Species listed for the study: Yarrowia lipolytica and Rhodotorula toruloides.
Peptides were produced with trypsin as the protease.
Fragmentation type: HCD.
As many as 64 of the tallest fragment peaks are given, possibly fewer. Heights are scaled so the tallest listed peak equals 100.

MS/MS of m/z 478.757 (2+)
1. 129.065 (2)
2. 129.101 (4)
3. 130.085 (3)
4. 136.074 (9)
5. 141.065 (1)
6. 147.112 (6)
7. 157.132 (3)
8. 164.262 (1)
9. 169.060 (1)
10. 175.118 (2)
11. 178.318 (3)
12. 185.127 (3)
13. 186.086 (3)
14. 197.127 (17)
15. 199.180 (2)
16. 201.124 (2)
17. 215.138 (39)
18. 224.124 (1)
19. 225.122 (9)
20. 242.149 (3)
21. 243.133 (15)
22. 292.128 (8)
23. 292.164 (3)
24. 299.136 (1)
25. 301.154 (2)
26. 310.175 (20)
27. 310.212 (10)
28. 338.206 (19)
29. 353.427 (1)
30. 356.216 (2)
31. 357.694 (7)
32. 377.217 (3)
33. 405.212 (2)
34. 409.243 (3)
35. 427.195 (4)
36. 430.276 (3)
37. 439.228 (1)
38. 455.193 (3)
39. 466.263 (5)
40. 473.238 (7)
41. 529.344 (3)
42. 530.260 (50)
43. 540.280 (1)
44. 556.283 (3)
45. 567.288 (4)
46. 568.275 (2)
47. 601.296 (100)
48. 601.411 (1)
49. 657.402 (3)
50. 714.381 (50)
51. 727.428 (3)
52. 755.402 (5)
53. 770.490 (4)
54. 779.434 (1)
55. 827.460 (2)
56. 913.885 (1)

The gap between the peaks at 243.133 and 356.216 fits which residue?
A difference of 113.083 is observed; it matches leucine or isoleucine (L/I), residue mass 113.084.

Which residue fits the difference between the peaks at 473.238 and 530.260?
A difference of 57.022 is observed; it matches glycine (G), residue mass 57.021.

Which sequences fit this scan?
ELIAGYYK (99%)

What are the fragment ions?
  129.065 AG internal
  129.101 y1-H2O+
  130.085 y1-NH3+
  136.074 immonium Y
  147.112 y1+
  157.132 IA-CO internal
  185.127 IA internal
  215.138 a2+
  225.122 b2-H2O+
  242.149 IAG internal
  243.133 b2+
  292.128 AGY internal
  292.164 y2-H2O+
  301.154 y5++
  310.175 y2+
  338.206 b3-H2O+
  356.216 b3+
  357.694 y6++
  405.212 IAGY internal
  409.243 b4-H2O+
  455.193 AGYY internal
  466.263 b5-H2O+
  473.238 y3+
  530.260 y4+
  601.296 y5+
  714.381 y6+
  827.460 y7+